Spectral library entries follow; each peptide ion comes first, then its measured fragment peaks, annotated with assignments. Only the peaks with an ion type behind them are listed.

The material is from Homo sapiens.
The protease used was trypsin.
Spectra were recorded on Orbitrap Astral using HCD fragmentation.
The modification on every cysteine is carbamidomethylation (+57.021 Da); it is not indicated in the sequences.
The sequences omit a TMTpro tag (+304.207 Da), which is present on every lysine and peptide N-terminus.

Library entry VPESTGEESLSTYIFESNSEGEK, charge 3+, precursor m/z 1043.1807
(136.076; 8) <imm Y>
(249.123; 5) <internal FE-CO>
(261.160; 5) <internal IF>
(277.118; 7) <internal FE>
(305.213; 15) <cleaved tag>
(346.143; 5) <internal FES-H2O>
(364.149; 8) <internal FES>
(376.286; 14) <a1>
(403.144; 6) <internal GEES>
(404.284; 100) <b1>
(451.318; 34) <y1>
(580.361; 5) <y2>
(630.379; 15) <b3>
(637.386; 39) <y3>
(717.405; 6) <b4>
(766.430; 6) <y4>
(818.459; 16) <b5>
(853.456; 15) <y5>
(875.487; 14) <b6>
(967.505; 13) <y6>
(1166.559; 10) <y8-NH3>
(1183.585; 8) <y8>
(1202.591; 12) <b9-H2O>
(1330.643; 8) <y9>
(1521.778; 7) <b12>
Match confidence: confident

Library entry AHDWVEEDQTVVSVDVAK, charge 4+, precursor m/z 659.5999
(451.318; 55) <y1>
(457.245; 13) <b5++>
(513.311; 13) <b2>
(521.766; 34) <b6++>
(522.355; 48) <y2>
(586.290; 38) <b7++>
(628.336; 18) <b3>
(643.796; 29) <b8++>
(655.095; 15) <precursor-H2O++++>
(707.826; 21) <b9++>
(749.346; 100) <b10-H2O++>
(758.359; 33) <b10++>
Match confidence: confident